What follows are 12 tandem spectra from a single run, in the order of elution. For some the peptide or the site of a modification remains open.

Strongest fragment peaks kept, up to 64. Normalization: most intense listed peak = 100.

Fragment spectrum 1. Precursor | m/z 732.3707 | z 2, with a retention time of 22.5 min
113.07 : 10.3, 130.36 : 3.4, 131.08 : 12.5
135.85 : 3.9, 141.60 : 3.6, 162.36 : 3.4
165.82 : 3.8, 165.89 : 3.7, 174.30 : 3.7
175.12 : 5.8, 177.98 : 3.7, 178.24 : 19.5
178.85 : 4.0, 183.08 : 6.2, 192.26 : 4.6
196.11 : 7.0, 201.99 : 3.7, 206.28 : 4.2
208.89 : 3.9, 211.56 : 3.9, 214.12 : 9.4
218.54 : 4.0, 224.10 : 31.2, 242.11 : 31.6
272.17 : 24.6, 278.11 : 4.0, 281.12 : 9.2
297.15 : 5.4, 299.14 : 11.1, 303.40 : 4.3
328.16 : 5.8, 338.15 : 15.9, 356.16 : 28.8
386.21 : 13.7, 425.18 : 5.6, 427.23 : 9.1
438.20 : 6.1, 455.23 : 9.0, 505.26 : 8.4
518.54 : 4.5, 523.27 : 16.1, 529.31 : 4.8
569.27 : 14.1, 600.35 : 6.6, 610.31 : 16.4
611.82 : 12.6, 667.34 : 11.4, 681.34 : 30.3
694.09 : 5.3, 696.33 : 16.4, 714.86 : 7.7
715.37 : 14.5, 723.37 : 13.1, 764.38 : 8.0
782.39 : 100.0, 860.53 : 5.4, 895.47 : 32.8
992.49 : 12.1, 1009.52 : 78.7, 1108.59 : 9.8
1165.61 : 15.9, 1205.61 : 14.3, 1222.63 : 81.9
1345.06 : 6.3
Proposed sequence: (ac)-AQGGVNITASHNPR - leaning
Interpreted peaks: 175.12 -> y1+, 214.12 -> a2+, 224.10 -> b2-H2O+, 242.11 -> b2+, 272.17 -> y2+, 281.12 -> b3-H2O+, 299.14 -> b3+, 328.16 -> a4+, 338.15 -> b4-H2O+, 356.16 -> b4+, 386.21 -> y3+, 427.23 -> a5+, 438.20 -> b5-NH3+, 455.23 -> b5+, 505.26 -> y9++, 523.27 -> y4+, 569.27 -> b6+, 610.31 -> y5+, 611.82 -> y12++, 667.34 -> y13-NH3++, 681.34 -> y6+, 723.37 -> precursor-H2O++, 764.38 -> y7-H2O+, 782.39 -> y7+, 895.47 -> y8+, 992.49 -> y9-NH3+, 1009.52 -> y9+, 1108.59 -> y10+, 1165.61 -> y11+, 1205.61 -> y12-NH3+, 1222.63 -> y12+

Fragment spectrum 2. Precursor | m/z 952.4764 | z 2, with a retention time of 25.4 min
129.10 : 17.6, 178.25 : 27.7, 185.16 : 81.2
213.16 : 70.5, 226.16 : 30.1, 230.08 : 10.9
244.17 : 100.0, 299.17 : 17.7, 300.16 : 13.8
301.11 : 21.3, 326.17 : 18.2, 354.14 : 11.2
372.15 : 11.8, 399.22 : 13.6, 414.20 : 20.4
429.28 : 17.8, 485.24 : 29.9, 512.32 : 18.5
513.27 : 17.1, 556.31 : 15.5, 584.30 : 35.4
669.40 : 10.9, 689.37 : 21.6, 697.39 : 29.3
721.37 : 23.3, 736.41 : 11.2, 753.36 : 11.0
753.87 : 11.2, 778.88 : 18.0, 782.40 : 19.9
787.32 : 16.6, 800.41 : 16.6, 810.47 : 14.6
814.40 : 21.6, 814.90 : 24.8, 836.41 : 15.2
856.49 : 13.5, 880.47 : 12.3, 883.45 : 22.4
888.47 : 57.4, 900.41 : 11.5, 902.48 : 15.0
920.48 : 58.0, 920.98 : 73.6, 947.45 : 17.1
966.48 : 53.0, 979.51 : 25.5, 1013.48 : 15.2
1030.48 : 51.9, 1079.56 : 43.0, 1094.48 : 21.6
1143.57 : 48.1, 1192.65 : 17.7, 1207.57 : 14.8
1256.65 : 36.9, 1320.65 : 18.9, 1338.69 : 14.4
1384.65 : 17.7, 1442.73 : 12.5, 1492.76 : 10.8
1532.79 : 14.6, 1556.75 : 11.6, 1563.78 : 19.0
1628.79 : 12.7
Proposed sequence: VLADGGALIMM(diox)SHM(ox)GKPK - leaning; else VLADGGALIM(ox)MSHM(diox)GKPK - doubtful
Interpreted peaks, taking the likeliest candidate: 129.10 -> y1-H2O+, 185.16 -> a2+, 213.16 -> b2+, 226.16 -> y2-H2O+, 230.08 -> int DGG, 244.17 -> y2+, 299.17 -> int GGAL, 300.16 -> int LAD, 301.11 -> int ADGG, 399.22 -> b4+, 429.28 -> y4+, 512.32 -> y5-CH4SO+, 513.27 -> b6+, 556.31 -> a7+, 584.30 -> b7+, 669.40 -> a8+, 697.39 -> b8+, 721.37 -> y14-CH4SO++, 736.41 -> y7-CH4SO+, 753.36 -> y14++, 753.87 -> y14++ 13C, 782.40 -> y7-H2O+, 800.41 -> y7+, 810.47 -> b9+, 920.48 -> precursor-CH4SO++, 920.98 -> precursor-CH4SO++ 13C, 1030.48 -> y9-CH4SO+, 1094.48 -> y9+, 1143.57 -> y10-CH4SO+, 1207.57 -> y10+, 1256.65 -> y11-CH4SO+, 1320.65 -> y11+, 1556.75 -> y15-CH4SO+

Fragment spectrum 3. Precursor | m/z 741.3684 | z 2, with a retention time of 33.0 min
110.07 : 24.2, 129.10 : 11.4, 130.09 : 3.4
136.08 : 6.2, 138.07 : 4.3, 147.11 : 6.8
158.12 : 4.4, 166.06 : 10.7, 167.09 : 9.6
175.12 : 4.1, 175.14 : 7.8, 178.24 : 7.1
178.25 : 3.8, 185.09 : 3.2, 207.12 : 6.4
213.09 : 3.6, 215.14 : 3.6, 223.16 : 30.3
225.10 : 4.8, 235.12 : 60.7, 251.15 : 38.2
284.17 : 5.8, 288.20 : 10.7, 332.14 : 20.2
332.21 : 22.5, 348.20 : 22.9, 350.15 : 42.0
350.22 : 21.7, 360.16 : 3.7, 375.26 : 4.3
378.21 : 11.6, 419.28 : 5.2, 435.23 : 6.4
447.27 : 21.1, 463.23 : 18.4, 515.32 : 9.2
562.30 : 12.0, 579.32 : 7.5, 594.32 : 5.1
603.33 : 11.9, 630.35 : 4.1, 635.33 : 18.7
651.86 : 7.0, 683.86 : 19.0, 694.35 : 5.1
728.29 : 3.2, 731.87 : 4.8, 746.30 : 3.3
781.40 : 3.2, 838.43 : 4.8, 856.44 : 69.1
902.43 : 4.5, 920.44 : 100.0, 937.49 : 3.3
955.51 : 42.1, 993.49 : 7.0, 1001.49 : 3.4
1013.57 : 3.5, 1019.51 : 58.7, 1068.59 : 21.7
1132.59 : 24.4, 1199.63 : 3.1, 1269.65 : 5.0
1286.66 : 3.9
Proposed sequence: unassigned

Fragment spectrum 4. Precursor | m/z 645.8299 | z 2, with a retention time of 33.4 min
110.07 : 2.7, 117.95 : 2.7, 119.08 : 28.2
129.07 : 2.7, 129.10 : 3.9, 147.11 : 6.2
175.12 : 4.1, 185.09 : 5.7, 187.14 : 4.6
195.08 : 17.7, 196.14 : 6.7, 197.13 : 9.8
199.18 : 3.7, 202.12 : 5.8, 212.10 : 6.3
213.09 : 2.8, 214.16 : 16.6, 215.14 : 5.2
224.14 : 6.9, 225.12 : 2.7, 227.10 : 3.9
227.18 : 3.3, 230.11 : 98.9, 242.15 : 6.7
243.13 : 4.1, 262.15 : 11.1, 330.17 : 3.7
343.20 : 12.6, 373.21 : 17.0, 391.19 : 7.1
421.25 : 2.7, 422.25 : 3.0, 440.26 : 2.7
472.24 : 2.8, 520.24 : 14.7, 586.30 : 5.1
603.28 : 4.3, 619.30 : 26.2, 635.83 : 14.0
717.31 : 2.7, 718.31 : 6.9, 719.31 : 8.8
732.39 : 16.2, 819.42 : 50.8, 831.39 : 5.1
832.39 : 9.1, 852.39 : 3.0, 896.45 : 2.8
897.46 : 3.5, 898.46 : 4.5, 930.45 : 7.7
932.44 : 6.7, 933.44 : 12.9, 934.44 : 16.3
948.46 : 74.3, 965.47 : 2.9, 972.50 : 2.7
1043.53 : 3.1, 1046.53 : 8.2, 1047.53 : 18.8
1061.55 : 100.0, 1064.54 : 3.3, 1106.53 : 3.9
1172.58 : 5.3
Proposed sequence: TQIESLAE(me)E(me)SR - fairly confident
Interpreted peaks: 175.12 -> y1+, 202.12 -> a2+, 212.10 -> b2-H2O+, 213.09 -> b2-NH3+, 214.16 -> int QI-CO, 215.14 -> int IE-CO, 225.12 -> int IE-H2O, 230.11 -> b2+, 242.15 -> int QI, 243.13 -> int IE, 262.15 -> y2+, 330.17 -> int IES, 343.20 -> b3+, 472.24 -> b4+, 586.30 -> y10-H2O++, 619.30 -> y5+, 732.39 -> y6+, 819.42 -> y7+, 930.45 -> y8-H2O+, 948.46 -> y8+, 1043.53 -> y9-H2O+, 1061.55 -> y9+, 1172.58 -> y10-NH3+

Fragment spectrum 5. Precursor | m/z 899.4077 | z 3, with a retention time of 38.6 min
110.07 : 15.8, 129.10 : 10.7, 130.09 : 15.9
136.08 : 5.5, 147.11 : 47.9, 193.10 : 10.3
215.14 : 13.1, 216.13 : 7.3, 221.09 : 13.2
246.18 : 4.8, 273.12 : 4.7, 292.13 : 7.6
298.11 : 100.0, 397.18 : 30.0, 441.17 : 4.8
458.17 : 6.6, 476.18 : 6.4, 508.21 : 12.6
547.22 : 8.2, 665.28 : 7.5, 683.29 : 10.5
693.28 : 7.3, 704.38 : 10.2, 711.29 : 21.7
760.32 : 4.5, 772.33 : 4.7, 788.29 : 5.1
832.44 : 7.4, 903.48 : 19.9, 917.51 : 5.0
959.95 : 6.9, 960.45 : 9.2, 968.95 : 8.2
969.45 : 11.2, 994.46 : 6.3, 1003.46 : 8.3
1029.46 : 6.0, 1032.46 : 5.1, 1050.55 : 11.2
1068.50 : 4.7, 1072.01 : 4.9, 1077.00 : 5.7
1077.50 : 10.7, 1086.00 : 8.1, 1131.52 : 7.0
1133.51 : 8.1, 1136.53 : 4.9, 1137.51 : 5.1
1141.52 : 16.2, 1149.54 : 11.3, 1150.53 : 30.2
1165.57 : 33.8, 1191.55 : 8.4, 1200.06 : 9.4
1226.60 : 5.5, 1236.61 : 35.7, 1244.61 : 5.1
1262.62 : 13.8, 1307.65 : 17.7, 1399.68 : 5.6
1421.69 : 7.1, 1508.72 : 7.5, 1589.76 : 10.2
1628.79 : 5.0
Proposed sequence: ELGC(cam)NHPEIVLHLDHGDSFEVC(triox)K - tentative
Interpreted peaks: 110.07 -> H immonium, 129.10 -> y1-H2O+, 130.09 -> y1-NH3+, 147.11 -> y1+, 215.14 -> a2+, 298.11 -> y2+, 397.18 -> y3+, 508.21 -> y4-H2O+, 683.29 -> a6+, 693.28 -> b6-H2O+, 711.29 -> b6+, 760.32 -> y6+, 959.95 -> b17-H2O++, 960.45 -> b17-NH3++, 968.95 -> b17++, 969.45 -> b17++ 13C, 1003.46 -> b18-H2O++, 1032.46 -> b9-H2O+, 1077.00 -> b19-H2O++, 1077.50 -> b19-NH3++, 1086.00 -> b19++, 1131.52 -> b10-H2O+, 1141.52 -> b20-H2O++, 1149.54 -> b10+, 1150.53 -> b20++, 1191.55 -> b21-NH3++, 1200.06 -> b21++, 1244.61 -> b11-H2O+, 1262.62 -> b11+, 1399.68 -> b12+

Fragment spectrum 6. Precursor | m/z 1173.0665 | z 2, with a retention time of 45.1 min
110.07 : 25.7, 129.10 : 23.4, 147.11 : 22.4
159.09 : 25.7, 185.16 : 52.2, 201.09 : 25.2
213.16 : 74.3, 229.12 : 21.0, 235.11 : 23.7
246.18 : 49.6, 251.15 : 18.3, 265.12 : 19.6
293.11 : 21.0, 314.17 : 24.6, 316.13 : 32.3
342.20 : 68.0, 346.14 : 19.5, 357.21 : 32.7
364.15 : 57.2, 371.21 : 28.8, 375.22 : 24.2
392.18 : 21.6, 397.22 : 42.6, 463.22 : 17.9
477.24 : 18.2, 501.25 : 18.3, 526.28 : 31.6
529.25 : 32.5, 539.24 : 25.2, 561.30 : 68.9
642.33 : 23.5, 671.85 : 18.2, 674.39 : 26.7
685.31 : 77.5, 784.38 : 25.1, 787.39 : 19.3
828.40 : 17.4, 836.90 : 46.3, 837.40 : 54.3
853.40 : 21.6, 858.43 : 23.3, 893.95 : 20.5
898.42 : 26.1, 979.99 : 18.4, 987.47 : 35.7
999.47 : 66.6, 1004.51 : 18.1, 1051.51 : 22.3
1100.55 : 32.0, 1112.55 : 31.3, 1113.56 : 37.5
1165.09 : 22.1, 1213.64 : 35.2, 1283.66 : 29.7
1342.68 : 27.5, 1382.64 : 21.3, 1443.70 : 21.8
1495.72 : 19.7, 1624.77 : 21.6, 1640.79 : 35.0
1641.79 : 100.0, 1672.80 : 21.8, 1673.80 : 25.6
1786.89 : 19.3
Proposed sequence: LVEYAEPTC(cam)GLITNVGC(cam)AHLQ - fairly confident
Interpreted peaks: 110.07 -> H immonium, 185.16 -> a2+, 213.16 -> b2+, 342.20 -> b3+, 346.14 -> int EYA-H2O, 364.15 -> int EYA, 392.18 -> int VEY, 397.22 -> y3+, 463.22 -> int VEYA, 529.25 -> int PTC(cam)GL, 642.33 -> int PTC(cam)GLI, 685.31 -> y6+, 784.38 -> y7+, 898.42 -> y8+, 999.47 -> y9+, 1112.55 -> y10+, 1113.56 -> y10+ 13C, 1640.79 -> y15+

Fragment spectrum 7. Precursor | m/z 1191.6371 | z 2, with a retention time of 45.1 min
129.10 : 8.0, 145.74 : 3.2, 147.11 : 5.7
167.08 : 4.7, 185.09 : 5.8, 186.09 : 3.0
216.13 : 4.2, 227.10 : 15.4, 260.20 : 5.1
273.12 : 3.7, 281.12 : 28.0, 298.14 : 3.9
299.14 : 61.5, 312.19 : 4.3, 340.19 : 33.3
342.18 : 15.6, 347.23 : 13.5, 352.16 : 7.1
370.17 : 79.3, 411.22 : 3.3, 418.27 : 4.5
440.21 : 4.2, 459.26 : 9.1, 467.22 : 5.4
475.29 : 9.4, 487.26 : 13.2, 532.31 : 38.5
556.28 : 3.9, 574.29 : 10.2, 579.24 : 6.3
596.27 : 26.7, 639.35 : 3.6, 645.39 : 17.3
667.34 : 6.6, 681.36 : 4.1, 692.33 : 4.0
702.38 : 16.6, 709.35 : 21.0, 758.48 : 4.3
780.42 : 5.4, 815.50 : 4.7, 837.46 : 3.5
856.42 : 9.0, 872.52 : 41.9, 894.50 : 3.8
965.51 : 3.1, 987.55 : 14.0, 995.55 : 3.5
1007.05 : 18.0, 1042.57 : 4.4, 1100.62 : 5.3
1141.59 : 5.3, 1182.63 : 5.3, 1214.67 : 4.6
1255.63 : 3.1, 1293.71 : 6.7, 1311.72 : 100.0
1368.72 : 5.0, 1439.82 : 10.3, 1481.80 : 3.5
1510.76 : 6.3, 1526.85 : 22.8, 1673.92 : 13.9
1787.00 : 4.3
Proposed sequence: (+26)-ASNAPELFSKPNIDGGLIGGASLK - fairly confident
Interpreted peaks: 129.10 -> y1-H2O+, 147.11 -> y1+, 167.08 -> b2-H2O+, 185.09 -> b2+, 186.09 -> int NA, 216.13 -> int SK, 227.10 -> int PE, 260.20 -> y2+, 273.12 -> int SNA, 281.12 -> b3-H2O+, 298.14 -> int APE, 299.14 -> b3+, 340.19 -> int PEL, 342.18 -> a4+, 347.23 -> y3+, 352.16 -> b4-H2O+, 370.17 -> b4+, 411.22 -> int APEL, 418.27 -> y4+, 440.21 -> int PNID, 467.22 -> b5+, 475.29 -> y5+, 487.26 -> int PELF, 532.31 -> y6+, 574.29 -> int PELFS, 579.24 -> b6-NH3+, 596.27 -> b6+, 645.39 -> y7+, 681.36 -> a7+, 692.33 -> b7-NH3+, 702.38 -> int PELFSK, 709.35 -> b7+, 758.48 -> y8+, 815.50 -> y9+, 837.46 -> y17++, 856.42 -> b8+, 872.52 -> y10+, 987.55 -> y11+, 1007.05 -> y20++, 1042.57 -> y21++, 1100.62 -> y12+, 1182.63 -> precursor-H2O++, 1214.67 -> y13+, 1293.71 -> y14-H2O+, 1311.72 -> y14+, 1439.82 -> y15+, 1510.76 -> b14+, 1526.85 -> y16+, 1673.92 -> y17+, 1787.00 -> y18+

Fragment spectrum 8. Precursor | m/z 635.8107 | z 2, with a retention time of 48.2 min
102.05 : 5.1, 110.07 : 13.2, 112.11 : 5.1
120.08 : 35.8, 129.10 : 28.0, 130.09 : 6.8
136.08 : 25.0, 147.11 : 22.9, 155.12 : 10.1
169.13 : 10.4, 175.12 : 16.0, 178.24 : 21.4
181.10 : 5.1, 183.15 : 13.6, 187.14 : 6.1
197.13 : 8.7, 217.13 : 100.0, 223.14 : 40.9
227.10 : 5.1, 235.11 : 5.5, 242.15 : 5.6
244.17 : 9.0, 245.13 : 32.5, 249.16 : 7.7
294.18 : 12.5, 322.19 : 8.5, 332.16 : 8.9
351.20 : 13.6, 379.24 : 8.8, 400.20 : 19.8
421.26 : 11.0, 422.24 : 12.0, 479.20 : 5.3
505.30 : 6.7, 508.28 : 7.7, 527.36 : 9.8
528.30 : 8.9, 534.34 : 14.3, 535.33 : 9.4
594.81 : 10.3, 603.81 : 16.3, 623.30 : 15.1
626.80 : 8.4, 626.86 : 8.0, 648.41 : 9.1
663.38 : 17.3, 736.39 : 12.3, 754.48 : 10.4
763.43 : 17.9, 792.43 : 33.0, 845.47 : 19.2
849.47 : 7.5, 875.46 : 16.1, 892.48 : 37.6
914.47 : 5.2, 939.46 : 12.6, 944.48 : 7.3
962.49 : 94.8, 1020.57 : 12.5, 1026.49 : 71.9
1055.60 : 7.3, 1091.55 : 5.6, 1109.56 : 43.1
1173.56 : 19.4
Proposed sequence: PFSM(ox)EELVFR - confident
Interpreted peaks: 102.05 -> E immonium, 120.08 -> F immonium, 175.12 -> y1+, 217.13 -> a2+, 245.13 -> b2+, 322.19 -> y2+, 332.16 -> b3+, 421.26 -> y3+, 479.20 -> b4+, 534.34 -> y4+, 603.81 -> precursor-CH4SO++, 626.80 -> precursor-H2O++, 663.38 -> y5+, 792.43 -> y6+, 875.46 -> y7-CH4SO+, 939.46 -> y7+, 962.49 -> y8-CH4SO+, 1026.49 -> y8+, 1109.56 -> y9-CH4SO+, 1173.56 -> y9+

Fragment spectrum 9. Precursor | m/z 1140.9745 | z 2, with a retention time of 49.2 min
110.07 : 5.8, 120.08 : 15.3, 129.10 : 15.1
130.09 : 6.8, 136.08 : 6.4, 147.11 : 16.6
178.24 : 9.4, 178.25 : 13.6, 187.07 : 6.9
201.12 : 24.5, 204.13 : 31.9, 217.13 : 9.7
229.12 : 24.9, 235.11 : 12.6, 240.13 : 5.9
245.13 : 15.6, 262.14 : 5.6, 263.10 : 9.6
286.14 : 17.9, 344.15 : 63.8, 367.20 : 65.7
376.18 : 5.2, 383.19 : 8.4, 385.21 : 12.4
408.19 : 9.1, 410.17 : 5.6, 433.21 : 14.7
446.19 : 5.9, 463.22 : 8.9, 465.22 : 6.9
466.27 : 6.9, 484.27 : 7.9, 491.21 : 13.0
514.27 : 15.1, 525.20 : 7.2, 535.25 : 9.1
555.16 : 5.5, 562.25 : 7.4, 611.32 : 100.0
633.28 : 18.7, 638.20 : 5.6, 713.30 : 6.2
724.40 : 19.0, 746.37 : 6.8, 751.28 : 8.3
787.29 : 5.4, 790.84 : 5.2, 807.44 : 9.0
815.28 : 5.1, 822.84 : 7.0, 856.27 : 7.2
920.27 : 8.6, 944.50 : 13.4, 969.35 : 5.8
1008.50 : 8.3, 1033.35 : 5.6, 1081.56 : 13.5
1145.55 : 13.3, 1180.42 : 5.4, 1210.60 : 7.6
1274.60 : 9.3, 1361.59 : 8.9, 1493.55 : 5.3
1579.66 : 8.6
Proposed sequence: DIDFFSMC(triox)EHHM(ox)LPFYGK - fairly confident
Interpreted peaks: 110.07 -> H immonium, 120.08 -> F immonium, 129.10 -> y1-H2O+, 130.09 -> y1-NH3+, 136.08 -> Y immonium, 147.11 -> y1+, 201.12 -> a2+, 204.13 -> y2+, 217.13 -> int PF-CO, 229.12 -> b2+, 235.11 -> int FS, 245.13 -> int PF, 263.10 -> int DF, 344.15 -> b3+, 367.20 -> y3+, 408.19 -> int PFY, 410.17 -> int DFF, 463.22 -> a4+, 465.22 -> int PFYG, 491.21 -> b4+, 514.27 -> y4+, 535.25 -> int HHM(ox)L, 555.16 -> int C(triox)EHH, 611.32 -> y5+, 713.30 -> y11++, 724.40 -> y6+, 807.44 -> y7-CH4SO+, 944.50 -> y8-CH4SO+, 1008.50 -> y8+, 1081.56 -> y9-CH4SO+, 1145.55 -> y9+, 1210.60 -> y10-CH4SO+, 1274.60 -> y10+, 1361.59 -> y11-CH4SO+, 1493.55 -> b12-CH4SO+, 1579.66 -> y13-CH4SO+

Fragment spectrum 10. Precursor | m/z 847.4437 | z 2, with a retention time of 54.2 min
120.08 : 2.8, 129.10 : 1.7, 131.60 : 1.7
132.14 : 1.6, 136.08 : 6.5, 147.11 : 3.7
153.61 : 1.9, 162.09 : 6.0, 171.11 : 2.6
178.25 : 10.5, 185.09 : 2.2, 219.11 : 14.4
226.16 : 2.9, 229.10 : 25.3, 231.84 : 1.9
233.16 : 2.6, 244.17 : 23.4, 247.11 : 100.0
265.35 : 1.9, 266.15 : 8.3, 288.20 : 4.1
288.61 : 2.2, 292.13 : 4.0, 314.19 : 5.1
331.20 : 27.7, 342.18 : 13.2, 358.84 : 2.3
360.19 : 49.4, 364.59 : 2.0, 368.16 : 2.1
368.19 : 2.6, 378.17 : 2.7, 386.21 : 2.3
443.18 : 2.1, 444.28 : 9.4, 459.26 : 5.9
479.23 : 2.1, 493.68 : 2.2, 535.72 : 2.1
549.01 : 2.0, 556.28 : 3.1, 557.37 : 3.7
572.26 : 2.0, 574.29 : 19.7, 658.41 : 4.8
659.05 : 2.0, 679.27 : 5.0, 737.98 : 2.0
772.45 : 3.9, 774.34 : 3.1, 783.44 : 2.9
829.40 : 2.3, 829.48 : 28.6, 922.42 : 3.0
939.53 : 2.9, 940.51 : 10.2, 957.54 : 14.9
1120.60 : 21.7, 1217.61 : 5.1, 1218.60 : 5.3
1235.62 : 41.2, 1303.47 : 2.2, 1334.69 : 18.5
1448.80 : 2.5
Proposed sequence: (ac)-FGIVDYQGNTILSPK - leaning
Interpreted peaks: 120.08 -> F immonium, 129.10 -> y1-H2O+, 136.08 -> Y immonium, 147.11 -> y1+, 162.09 -> a1+, 171.11 -> int GI, 185.09 -> int SP, 219.11 -> a2+, 226.16 -> y2-H2O+, 229.10 -> b2-H2O+, 244.17 -> y2+, 247.11 -> b2+, 292.13 -> int YQ, 331.20 -> y3+, 342.18 -> b3-H2O+, 360.19 -> b3+, 378.17 -> int VDY, 386.21 -> int GNTI, 444.28 -> y4+, 459.26 -> b4+, 556.28 -> b5-H2O+, 557.37 -> y5+, 574.29 -> b5+, 658.41 -> y6+, 772.45 -> y7+, 829.48 -> y8+, 939.53 -> y9-H2O+, 940.51 -> y9-NH3+, 957.54 -> y9+, 1120.60 -> y10+, 1217.61 -> y11-H2O+, 1218.60 -> y11-NH3+, 1235.62 -> y11+, 1334.69 -> y12+

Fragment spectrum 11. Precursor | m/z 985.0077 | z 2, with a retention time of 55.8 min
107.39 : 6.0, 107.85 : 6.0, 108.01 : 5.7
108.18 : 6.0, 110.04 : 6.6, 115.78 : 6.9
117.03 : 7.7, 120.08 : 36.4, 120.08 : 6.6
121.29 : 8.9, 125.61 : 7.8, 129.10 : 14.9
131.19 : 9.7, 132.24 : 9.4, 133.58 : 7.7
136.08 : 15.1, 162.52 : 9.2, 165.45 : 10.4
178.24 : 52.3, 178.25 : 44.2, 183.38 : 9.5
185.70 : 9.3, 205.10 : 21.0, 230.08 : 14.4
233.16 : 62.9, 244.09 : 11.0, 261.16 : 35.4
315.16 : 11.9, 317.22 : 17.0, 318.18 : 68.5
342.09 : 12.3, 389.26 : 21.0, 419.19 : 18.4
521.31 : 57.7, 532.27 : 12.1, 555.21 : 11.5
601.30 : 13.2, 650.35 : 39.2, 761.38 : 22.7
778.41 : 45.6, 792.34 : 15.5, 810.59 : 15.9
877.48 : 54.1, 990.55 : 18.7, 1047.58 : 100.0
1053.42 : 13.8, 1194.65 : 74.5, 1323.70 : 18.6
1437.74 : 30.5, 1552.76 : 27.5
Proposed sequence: IFGVDNEFGLVQEGFGLK - confident
Interpreted peaks: 120.08 -> F immonium, 129.10 -> y1-H2O+, 205.10 -> int FG, 230.08 -> int DN, 233.16 -> a2+, 244.09 -> int NE, 261.16 -> b2+, 317.22 -> y3+, 318.18 -> b3+, 419.19 -> int FGVD, 521.31 -> y5+, 532.27 -> b5+, 650.35 -> y6+, 761.38 -> y7-NH3+, 778.41 -> y7+, 877.48 -> y8+, 990.55 -> y9+, 1047.58 -> y10+, 1194.65 -> y11+, 1323.70 -> y12+, 1437.74 -> y13+, 1552.76 -> y14+

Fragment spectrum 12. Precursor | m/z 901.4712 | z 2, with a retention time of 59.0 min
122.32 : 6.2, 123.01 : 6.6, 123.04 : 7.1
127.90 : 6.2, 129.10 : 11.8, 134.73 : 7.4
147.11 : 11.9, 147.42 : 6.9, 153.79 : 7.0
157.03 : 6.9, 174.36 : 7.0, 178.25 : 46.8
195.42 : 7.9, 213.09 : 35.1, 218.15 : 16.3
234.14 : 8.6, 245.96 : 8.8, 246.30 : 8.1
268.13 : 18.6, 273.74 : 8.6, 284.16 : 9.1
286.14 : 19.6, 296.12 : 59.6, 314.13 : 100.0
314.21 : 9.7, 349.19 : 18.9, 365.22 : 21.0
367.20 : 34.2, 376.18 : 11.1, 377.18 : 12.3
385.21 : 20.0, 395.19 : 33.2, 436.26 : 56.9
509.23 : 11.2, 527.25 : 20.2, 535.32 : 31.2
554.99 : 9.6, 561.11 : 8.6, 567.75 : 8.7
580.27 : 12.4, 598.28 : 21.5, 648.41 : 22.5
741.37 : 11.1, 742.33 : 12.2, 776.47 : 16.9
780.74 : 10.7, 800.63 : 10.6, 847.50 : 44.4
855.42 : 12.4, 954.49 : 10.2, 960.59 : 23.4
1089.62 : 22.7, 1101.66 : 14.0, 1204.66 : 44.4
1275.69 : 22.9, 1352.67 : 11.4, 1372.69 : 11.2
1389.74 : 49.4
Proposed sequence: (+26)-EGTVNADEIAQLVAFAK - fairly confident
Interpreted peaks: 129.10 -> y1-H2O+, 147.11 -> y1+, 213.09 -> b2+, 218.15 -> y2+, 286.14 -> a3+, 296.12 -> b3-H2O+, 314.13 -> b3+, 365.22 -> y3+, 395.19 -> b4-H2O+, 436.26 -> y4+, 509.23 -> b5-H2O+, 527.25 -> b5+, 535.32 -> y5+, 580.27 -> b6-H2O+, 598.28 -> b6+, 648.41 -> y6+, 776.47 -> y7+, 847.50 -> y8+, 960.59 -> y9+, 1089.62 -> y10+, 1204.66 -> y11+, 1275.69 -> y12+, 1389.74 -> y13+

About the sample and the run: Species: Prevotella intermedia ATCC 25611 = DSM 20706. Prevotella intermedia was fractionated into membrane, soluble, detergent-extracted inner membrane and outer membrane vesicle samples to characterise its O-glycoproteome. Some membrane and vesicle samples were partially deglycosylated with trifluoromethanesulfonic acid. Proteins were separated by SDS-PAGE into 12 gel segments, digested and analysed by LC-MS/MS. Proteolysis: trypsin. Acquired on Orbitrap Fusion Lumos with HCD.